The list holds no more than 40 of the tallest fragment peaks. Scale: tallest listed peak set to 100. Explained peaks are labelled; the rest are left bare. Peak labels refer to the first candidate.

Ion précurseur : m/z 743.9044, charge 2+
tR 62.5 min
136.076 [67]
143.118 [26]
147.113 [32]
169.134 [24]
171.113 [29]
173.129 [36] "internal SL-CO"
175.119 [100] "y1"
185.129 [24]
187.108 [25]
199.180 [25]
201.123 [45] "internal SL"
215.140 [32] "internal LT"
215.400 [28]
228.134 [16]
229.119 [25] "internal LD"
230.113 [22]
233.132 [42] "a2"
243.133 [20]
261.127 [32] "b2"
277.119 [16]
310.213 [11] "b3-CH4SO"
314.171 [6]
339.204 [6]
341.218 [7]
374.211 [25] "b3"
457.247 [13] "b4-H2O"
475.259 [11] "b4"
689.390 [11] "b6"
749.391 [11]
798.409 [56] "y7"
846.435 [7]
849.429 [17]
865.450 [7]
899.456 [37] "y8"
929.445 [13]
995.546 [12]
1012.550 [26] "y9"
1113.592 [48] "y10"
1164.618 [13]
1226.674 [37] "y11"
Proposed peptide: M(ox)ILTLTPNPSLDR, probability 0.99
Modified residues: oxidation on M1 | Theoretical neutral mass: 1485.7861 Da | Mass error: +5.5 ppm | Matched intensity: 56% | Bond coverage: 6 of 12 | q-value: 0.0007

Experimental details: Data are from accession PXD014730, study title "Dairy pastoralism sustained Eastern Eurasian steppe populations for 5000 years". Conditions of this sample: organism: Homo sapiens (ancient); material: dental calculus; extract: demineralized, SP3 protein extraction. Digest: trypsin. Acquisition instrument: Q Exactive.